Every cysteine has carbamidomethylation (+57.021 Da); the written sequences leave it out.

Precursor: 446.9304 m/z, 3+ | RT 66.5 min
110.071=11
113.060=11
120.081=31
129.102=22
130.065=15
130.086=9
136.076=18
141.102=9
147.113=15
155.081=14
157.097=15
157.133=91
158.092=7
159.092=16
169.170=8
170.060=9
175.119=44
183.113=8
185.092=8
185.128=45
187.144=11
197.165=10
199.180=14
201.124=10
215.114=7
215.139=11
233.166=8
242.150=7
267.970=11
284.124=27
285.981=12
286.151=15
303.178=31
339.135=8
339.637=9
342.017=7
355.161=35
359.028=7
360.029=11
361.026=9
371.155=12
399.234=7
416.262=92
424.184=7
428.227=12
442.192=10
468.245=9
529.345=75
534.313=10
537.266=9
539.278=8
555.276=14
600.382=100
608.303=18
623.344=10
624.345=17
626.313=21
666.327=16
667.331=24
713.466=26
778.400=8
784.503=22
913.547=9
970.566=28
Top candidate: ALSPGEALAIIQR
Reliability: very strong, 99%
Alternative assignments: -
Modifications: none | Monoisotopic mass: 1337.7667 Da | Mass error: +2.0 ppm | Explained intensity: 66% | Bonds covered: 11 of 12
Assignments: 155.08 (internal PG), 157.10 (internal SP-CO), 157.13 (a2), 158.09 (y1-NH3), 175.12 (y1), 183.11 (internal LS-H2O), 185.09 (internal SP), 185.13 (b2), 201.12 (internal LS), 242.15 (internal IQ), 284.12 (internal PGE), 286.15 (y2-NH3), 303.18 (y2), 355.16 (internal PGEA), 371.16 (internal SPGE), 399.23 (y3-NH3), 416.26 (y3), 468.25 (internal PGEAL), 529.35 (y4), 534.31 (y10++), 537.27 (b6-H2O), 539.28 (internal PGEALA), 555.28 (b6), 600.38 (y5), 608.30 (b7-H2O), 626.31 (b7), 713.47 (y6), 784.50 (y7), 913.55 (y8), 970.57 (y9)

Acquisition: Enzymatic digestion was performed using trypsin. Spectra were acquired by HCD fragmentation; the instrument was Orbitrap Exploris 480.